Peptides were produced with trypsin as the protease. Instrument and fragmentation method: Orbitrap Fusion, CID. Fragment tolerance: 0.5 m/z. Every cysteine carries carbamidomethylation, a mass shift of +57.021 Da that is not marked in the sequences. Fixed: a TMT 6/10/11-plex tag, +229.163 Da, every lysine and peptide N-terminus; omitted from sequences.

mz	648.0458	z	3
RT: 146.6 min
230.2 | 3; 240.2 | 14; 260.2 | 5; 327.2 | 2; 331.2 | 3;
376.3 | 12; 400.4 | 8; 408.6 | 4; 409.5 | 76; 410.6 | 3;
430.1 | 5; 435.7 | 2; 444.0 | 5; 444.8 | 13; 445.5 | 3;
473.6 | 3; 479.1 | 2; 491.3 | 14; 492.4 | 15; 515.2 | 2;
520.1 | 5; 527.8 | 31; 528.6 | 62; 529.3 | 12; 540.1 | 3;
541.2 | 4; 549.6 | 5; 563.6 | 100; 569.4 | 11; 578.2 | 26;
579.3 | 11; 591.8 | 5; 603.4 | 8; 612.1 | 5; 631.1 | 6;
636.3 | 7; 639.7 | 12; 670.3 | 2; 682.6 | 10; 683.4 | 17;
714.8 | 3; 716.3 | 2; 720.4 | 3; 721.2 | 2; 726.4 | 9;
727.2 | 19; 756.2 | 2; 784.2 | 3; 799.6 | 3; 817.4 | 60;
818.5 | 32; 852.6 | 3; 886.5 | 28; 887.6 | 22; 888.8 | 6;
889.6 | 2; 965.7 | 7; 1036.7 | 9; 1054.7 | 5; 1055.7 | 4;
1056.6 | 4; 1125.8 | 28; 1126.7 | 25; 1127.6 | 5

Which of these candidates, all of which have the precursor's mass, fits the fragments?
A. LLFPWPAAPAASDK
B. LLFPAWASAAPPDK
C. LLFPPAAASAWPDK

Chosen: A (LLFPWPAAPAASDK). Matched b and y ions: 15 for A, 5 for B and 4 for C.

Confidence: confident
Explained peaks: 376.3 is y_1, 409.5 is y_6(2+), 444.8 is y_7(2+), 491.3 is y_2, 492.4 is b_6(2+), 527.8 is b_7(2+), 563.6 is b_8(2+), 578.2 is y_3, 579.3 is y_3+i, 603.4 is b_3, 612.1 is b_9(2+), 682.6 is b_4-H2O or b_11(2+), 720.4 is y_5, 726.4 is b_12(2+), 817.4 is y_6, 818.5 is y_6+i, 886.5 is b_5, 1054.7 is b_7, 1125.8 is b_8, 1126.7 is b_8+i